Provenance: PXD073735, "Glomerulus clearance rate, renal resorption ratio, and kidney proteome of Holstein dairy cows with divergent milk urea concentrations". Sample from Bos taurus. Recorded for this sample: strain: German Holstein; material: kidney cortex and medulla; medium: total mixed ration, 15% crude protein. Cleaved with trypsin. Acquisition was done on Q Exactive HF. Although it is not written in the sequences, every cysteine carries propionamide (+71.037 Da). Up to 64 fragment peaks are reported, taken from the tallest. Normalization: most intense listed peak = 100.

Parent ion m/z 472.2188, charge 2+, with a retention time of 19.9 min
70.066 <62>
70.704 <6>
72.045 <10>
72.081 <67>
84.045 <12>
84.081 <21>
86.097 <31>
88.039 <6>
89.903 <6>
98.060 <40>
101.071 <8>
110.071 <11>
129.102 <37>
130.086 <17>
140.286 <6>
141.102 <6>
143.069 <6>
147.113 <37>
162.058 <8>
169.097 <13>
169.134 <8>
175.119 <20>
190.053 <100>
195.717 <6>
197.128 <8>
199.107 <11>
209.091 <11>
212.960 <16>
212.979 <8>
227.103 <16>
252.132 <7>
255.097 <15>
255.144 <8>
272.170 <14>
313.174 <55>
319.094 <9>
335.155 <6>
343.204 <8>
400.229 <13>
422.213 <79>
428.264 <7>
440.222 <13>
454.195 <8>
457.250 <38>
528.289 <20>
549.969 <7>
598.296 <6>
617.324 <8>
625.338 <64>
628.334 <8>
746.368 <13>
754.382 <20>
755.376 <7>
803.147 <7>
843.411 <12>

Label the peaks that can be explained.
175.119: y1, 272.170: y2, 343.204: y3, 400.229: y4, 457.250: y5, 528.289: y6, 625.338: y7, 313.174: y7(2+), 754.382: y8, 190.053: b1, 319.094: b2, 255.144: y2-NH3, 440.222: y5-NH3, 255.097: b2-CH4SO, 162.058: a1, 141.102: internal-PA-CO, 169.097: internal-PA, 199.107: internal-EP-CO, 209.091: internal-EP-H2O, 227.103: internal-EP, 70.066: imm(P), 84.045: imm(E-H2O)

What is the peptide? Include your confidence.
[Acetyl]-M[Oxidation]EPAGGAPR, very strong, 99%

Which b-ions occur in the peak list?
b1 and b2.